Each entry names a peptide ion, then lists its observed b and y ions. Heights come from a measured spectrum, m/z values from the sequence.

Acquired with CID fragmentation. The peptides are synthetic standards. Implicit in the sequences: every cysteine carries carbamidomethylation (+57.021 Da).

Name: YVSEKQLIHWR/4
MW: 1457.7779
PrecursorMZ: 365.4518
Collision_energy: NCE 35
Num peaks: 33
175.119 1 y1
181.103 1 y2++
204.452 1 y4+++
242.147 1 y5+++
249.632 3 y3++
263.139 4 b2
304.158 1 b5++
306.174 1 y4++
327.531 2 y7+++
350.171 2 b3
361.198 1 y2
362.716 1 y5++
368.187 1 b6++
370.545 1 y8+++
399.556 100 y9+++
424.729 1 b7++
426.746 6 y6++
428.896 1 b10+++
432.579 49 y10+++
479.214 1 b4
481.271 2 b8++
490.793 4 y7++
498.257 5 y3
549.801 1 b9++
555.314 2 y8++
598.830 2 y9++
607.309 1 b5
611.341 1 y4
648.365 1 y10++
724.425 1 y5
735.367 1 b6
848.451 1 b7
852.484 1 y6

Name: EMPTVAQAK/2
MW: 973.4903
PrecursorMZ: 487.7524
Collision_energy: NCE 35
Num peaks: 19
147.113 1 y1
209.126 1 y4++
218.150 3 y2
261.090 9 b2
309.184 1 y6++
346.208 7 y3
357.711 100 y7++
358.143 100 b3
417.246 43 y4
423.231 2 y8++
459.191 2 b4
516.314 4 y5
558.259 1 b5
617.362 3 y6
629.296 1 b6
714.414 38 y7
757.355 1 b7
828.392 2 b8
845.455 1 y8

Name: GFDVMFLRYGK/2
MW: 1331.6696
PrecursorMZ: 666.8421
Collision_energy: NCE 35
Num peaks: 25
204.134 3 y2
205.097 8 b2
320.124 49 b3
367.198 18 y3
392.229 8 y6++
419.193 14 b4
457.749 11 y7++
483.747 1 b8++
507.284 78 y8++
523.299 41 y4
550.233 14 b5
564.797 50 y9++
565.279 50 b9++
593.789 2 b10++
636.383 48 y5
638.331 6 y10++
697.301 5 b6
783.451 100 y6
810.385 6 b7
914.492 99 y7
966.487 30 b8
1013.560 11 y8
1128.587 12 y9
1129.550 19 b9
1186.571 13 b10

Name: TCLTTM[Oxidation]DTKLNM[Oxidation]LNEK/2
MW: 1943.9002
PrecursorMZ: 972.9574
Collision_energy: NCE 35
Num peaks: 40
276.155 2 y2
375.170 18 b3
390.198 22 y3
476.217 13 b4
503.273 22 y8++
503.282 22 y4
534.739 2 b9++
553.797 3 y9++
577.265 7 b5
591.281 2 b10++
611.311 2 y10++
648.302 2 b11++
650.318 24 y5
684.828 11 y11++
721.820 9 b12++
724.300 10 b6
735.352 12 y12++
764.361 52 y6
778.362 8 b13++
785.876 27 y13++
835.383 17 b14++
839.327 53 b7
842.418 64 y14++
877.445 66 y7
899.905 28 b15++
922.434 32 y15++
1005.540 22 y8
1068.470 21 b9
1106.587 100 y9
1181.554 51 b10
1221.614 42 y10
1295.597 24 b11
1368.650 25 y11
1442.632 20 b12
1469.697 27 y12
1555.716 21 b13
1570.745 17 y13
1669.759 7 b14
1683.829 3 y14
1798.802 1 b15

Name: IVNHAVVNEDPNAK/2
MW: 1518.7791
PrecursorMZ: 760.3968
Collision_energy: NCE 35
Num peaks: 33
213.160 1 b2
218.150 1 y2
327.203 1 b3
332.193 2 y3
367.221 1 b7++
394.183 2 y7++
424.243 1 b8++
429.246 79 y4
464.262 6 b4
535.299 23 b5
544.273 8 y5
546.278 1 b10++
594.804 1 b11++
597.299 13 y11++
634.367 26 b6
651.826 1 b12++
654.321 27 y12++
673.315 6 y6
687.344 5 b13++
703.855 5 y13++
733.436 30 b7
787.358 22 y7
847.478 7 b8
886.427 38 y8
976.521 14 b9
985.495 42 y9
1056.532 31 y10
1091.548 100 b10
1188.601 1 b11
1193.591 6 y11
1302.644 2 b12
1307.634 4 y12
1373.681 4 b13

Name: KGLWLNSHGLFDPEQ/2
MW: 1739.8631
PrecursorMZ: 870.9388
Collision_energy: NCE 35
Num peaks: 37
276.119 1 y2
299.208 1 b3
373.172 31 y3
400.227 1 b7++
485.287 4 b4
488.199 6 y4
497.267 3 b9++
515.235 21 y9++
553.809 2 b10++
572.257 1 y10++
598.371 5 b5
627.343 4 b11++
635.267 5 y5
684.857 20 b12++
712.414 5 b6
721.839 2 y12++
733.383 8 b13++
748.351 6 y6
778.381 2 y13++
797.904 57 b14++
799.446 8 b7
805.373 9 y7
806.891 11 y14++
936.505 14 b8
942.432 5 y8
993.526 5 b9
1029.464 5 y9
1106.611 16 b10
1143.506 7 y10
1253.679 24 b11
1256.591 5 y11
1368.706 100 b12
1442.670 2 y12
1465.759 1 b13
1555.754 1 y13
1594.801 2 b14
1612.775 2 y14

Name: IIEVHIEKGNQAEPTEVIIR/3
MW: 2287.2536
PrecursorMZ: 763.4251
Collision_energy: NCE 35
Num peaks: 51
227.175 4 b2
288.203 1 y2
315.203 1 y5++
353.218 1 b6++
356.218 9 b3
365.727 1 y6++
401.287 3 y3
414.253 12 y7++
455.286 5 b4
478.774 1 y8++
481.787 2 b8++
500.355 8 y4
510.298 1 b9++
514.293 1 y9++
567.319 2 b10++
578.322 1 y10++
592.345 12 b5
629.398 7 y5
631.349 13 b11++
635.344 3 y11++
666.867 16 b12++
705.429 14 b6
727.902 9 y13++
730.446 6 y6
731.388 57 b13++
779.915 1 b14++
792.423 19 y14++
827.499 100 y7
830.439 3 b15++
834.472 11 b7
848.965 30 y15++
894.960 1 b16++
917.495 64 y16++
944.494 6 b17++
956.541 23 y8
962.567 4 b8
967.029 24 y17++
1001.036 2 b18++
1019.588 3 b9
1027.578 17 y9
1057.578 3 b19++
1088.092 1 y19++
1133.631 2 b10
1155.637 2 y10
1261.690 2 b11
1269.680 1 y11
1326.701 2 y12
1332.727 1 b12
1454.796 1 y13
1461.770 4 b13
1887.981 1 b17

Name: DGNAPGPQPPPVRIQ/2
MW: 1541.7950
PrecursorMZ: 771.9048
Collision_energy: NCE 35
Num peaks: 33
260.160 1 y2
287.099 2 b3
358.136 3 b4
403.748 1 y7++
416.262 5 y3
455.188 1 b5
512.210 2 b6
515.330 1 y4
516.303 2 y9++
544.814 1 y10++
593.341 100 y11++
609.263 1 b7
612.383 3 y5
628.859 15 y12++
642.328 6 b13++
685.881 3 y13++
698.870 21 b14++
709.436 5 y6
714.391 3 y14++
737.321 16 b8
806.488 61 y7
834.374 1 b9
931.427 1 b10
934.547 1 y8
1028.480 1 b11
1031.600 5 y9
1088.621 2 y10
1127.548 4 b12
1185.674 12 y11
1256.711 1 y12
1283.649 3 b13
1370.754 1 y13
1396.733 3 b14

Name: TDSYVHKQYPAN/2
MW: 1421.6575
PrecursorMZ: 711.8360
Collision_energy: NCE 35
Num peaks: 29
204.098 1 y2
217.082 2 b2
301.151 30 y3
304.114 2 b3
416.203 1 b7++
429.217 4 y7++
464.214 16 y4
467.177 6 b4
478.751 11 y8++
480.233 2 b8++
560.283 8 y9++
561.764 6 b9++
566.246 13 b5
592.273 4 y5
603.799 74 y10++
610.291 16 b10++
645.809 54 b11++
661.312 8 y11++
703.305 100 b6
720.367 15 y6
831.400 7 b7
857.426 43 y7
956.495 17 y8
959.458 8 b8
1119.558 1 y9
1122.521 66 b9
1206.590 3 y10
1219.574 1 b10
1290.611 1 b11